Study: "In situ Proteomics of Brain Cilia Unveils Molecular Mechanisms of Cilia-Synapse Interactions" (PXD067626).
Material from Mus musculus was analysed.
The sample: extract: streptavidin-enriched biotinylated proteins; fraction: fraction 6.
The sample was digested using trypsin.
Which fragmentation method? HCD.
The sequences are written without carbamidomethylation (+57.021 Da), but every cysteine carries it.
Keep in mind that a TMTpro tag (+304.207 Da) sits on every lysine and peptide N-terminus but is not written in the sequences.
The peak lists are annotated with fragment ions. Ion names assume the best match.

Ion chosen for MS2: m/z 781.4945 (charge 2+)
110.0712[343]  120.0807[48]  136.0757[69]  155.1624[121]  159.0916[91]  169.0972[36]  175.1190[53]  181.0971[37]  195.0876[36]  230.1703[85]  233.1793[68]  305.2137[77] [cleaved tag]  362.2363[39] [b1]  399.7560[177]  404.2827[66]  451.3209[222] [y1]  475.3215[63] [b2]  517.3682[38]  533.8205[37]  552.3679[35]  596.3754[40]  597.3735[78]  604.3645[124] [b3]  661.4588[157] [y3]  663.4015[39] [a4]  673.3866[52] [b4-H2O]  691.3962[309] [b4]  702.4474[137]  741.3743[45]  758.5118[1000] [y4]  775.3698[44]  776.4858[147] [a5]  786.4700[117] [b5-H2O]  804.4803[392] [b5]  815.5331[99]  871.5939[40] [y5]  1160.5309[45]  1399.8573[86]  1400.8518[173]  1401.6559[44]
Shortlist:
#1 GLESLPPLK: 99%
Error: +0.5 ppm; Intensity explained: 57%; Bond coverage: 7 of 8; Protein: Methionine--tRNA ligase, cytoplasmic (Mars1, Q68FL6); Residues: 245-253; Species: Mus musculus; Neutral mass: 1560.974 Da; Stretches of unproven order: P7-L8